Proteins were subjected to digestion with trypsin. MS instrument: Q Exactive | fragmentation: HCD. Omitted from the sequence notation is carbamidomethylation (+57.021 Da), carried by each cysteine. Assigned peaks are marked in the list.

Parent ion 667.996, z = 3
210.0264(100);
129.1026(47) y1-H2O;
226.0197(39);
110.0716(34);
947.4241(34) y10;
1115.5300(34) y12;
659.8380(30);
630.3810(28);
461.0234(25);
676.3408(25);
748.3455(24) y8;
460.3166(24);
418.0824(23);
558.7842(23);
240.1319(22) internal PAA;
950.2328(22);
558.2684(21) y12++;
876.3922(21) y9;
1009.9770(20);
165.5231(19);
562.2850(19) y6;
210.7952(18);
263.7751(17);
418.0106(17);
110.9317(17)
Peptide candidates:
1. EIKDATTQPAAQADAN[+0.9840]GTAK: 0.80